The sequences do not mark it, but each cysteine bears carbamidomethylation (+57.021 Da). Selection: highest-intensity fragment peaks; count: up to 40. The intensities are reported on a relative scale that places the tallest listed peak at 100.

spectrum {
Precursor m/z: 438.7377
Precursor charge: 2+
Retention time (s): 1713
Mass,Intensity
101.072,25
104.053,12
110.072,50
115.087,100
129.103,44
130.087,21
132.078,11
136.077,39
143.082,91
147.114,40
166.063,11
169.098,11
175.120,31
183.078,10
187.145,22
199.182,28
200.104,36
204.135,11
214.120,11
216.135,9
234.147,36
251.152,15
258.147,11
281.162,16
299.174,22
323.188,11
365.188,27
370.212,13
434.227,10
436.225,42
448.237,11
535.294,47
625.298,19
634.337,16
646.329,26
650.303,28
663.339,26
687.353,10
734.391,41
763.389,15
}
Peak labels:
  147.114 y1 +K
  234.147 y2 +S
  365.188 y3 +M
  436.225 y4 +A
  535.294 y5 +V
  734.391 y7 +AQ
  143.082 b2 +AA
  214.120 b3 +A
  129.103 y1-H2O
  130.087 y1-NH3
  216.135 y2-H2O
  646.329 y6-NH3
  115.087 a2
  200.104 internal-AQ
  299.174 internal-AQV
  370.212 internal-AAQV
  101.072 Q immonium
  104.053 M immonium
Rank 1: AAAQVAMSK
Match probability: 99%
Modifications: none | Precursor error: +8.4 ppm | Cleavages seen: 7 of 8 | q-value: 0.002 | Taxon: Bombyx mori | Peptide ends: one end was not made by the enzyme

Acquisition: The sample was sourced from Bombyx mori. Sample conditions: material: whole animal; time: egg, freshly laid (white); stage: egg. Enzyme used for proteolysis: trypsin. Tandem mass spectra were obtained on Orbitrap Exploris 480 by means of HCD fragmentation.